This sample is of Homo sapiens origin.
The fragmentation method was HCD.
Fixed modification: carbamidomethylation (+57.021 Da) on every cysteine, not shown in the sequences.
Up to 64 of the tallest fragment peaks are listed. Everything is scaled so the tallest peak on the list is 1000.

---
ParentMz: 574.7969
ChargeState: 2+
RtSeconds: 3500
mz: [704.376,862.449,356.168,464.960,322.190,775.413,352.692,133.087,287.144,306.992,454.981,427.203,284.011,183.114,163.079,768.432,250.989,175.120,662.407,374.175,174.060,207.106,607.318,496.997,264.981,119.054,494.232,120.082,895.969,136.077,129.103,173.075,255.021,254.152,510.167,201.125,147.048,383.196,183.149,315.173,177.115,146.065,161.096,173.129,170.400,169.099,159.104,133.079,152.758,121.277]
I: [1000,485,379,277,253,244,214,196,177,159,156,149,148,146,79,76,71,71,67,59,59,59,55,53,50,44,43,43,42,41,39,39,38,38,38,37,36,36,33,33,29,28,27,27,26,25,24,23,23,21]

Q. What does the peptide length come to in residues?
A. The peptide has 10 residues.

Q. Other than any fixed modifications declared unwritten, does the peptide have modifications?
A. Yes, modified as follows: acetylation on the N-terminus.

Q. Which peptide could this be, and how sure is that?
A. [+42.0106]-MISAPLGDFR (confident)

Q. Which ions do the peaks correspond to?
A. 120.082 is immonium F | 146.065 is a1 | 169.099 is int AP | 173.129 is int IS-CO | 174.060 is b1 | 175.120 is y1 | 183.114 is int IS-H2O | 201.125 is int IS | 287.144 is b2 | 322.190 is y2 | 352.692 is y6 2+ | 356.168 is b3-H2O | 374.175 is b3 | 383.196 is int PLGD | 427.203 is b4-H2O | 494.232 is y4 | 607.318 is y5 | 704.376 is y6 | 775.413 is y7 | 862.449 is y8

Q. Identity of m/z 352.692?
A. For m/z 352.692, the assignment is y6 2+: the last 6 residues (PLGDFR), charge 2+.

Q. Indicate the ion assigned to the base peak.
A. The peak at m/z 704.376 comes from y6, that is, the last 6 residues (PLGDFR), charge 1+.

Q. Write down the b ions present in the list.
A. b1, b2 and b3.